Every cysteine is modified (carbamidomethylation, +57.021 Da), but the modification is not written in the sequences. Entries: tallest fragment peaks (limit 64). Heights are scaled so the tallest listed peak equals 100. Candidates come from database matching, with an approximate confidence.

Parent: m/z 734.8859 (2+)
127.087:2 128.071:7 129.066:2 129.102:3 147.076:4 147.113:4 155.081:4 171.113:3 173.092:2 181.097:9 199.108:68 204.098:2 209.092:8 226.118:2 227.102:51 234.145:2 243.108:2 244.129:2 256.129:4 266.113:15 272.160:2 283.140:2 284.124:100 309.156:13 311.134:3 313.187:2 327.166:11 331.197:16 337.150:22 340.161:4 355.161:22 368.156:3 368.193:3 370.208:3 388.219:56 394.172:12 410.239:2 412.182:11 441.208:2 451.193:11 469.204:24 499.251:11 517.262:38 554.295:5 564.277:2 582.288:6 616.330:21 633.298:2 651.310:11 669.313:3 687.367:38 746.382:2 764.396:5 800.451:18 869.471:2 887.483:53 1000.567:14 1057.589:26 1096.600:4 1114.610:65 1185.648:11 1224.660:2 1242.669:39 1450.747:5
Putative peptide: (+26.02)-EAGAGGLSIAVEGPSK (85%)
Mods: an acetaldehyde adduct on the N-terminus
Intensity explained: 93%
Bond coverage: 14 of 15
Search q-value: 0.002
Order not fixed by the main ion series: E1-A2
Peak assignments:
127.087 2 internal-GP-CO
128.071 7 a1
129.066 2 internal-AG
129.102 3 y1-H2O
147.076 4 ?
147.113 4 y1
155.081 4 internal-GP
171.113 3 internal-GL
173.092 2 ?
181.097 9 ?
199.108 68 a2
204.098 2 ?
209.092 8 b2-H2O
226.118 2 ?
227.102 51 b2
234.145 2 y2
243.108 2 internal-GAGG
244.129 2 ?
256.129 4 a3
266.113 15 b3-H2O
272.160 2 internal-SIA
283.140 2 ?
284.124 100 b3
309.156 13 ?
311.134 3 ?
313.187 2 y3-H2O
327.166 11 a4
331.197 16 y3
337.150 22 b4-H2O
340.161 4 ?
355.161 22 b4
368.156 3 ?
368.193 3 ?
370.208 3 y4-H2O
388.219 56 y4
394.172 12 b5-H2O
410.239 2 ?
412.182 11 b5
441.208 2 a6
451.193 11 b6-H2O
469.204 24 b6
499.251 11 y5-H2O
517.262 38 y5
554.295 5 a7
564.277 2 b7-H2O
582.288 6 b7
616.330 21 y6
633.298 2 ?
651.310 11 b8-H2O
669.313 3 ?
687.367 38 y7
746.382 2 ?
764.396 5 b9-H2O
800.451 18 y8
869.471 2 y9-H2O
887.483 53 y9
1000.567 14 y10
1057.589 26 y11
1096.600 4 y12-H2O
1114.610 65 y12
1185.648 11 y13
1224.660 2 y14-H2O
1242.669 39 y14
1450.747 5 ?

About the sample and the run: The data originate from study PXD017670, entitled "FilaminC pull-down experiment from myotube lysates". Species listed for the study: Homo sapiens and Mus musculus. Pull-down study testing whether FILIP1 and other myotube proteins bind differently to two filamin C (FLNc) fragments. His-tagged FLNc domains 1-3 and domains 18-21 on Ni-NTA beads were used as bait in lysates of differentiated mouse C2 myotubes, with empty beads as control; one gel band per lane was analysed. The sample: strain: C2 myotubes; material: myotube lysate pull-down eluate (gel band). Cleaved with trypsin. Source instrument: Q Exactive. Processing: isotope clusters collapsed and converted to charge 1; other peaks left as measured.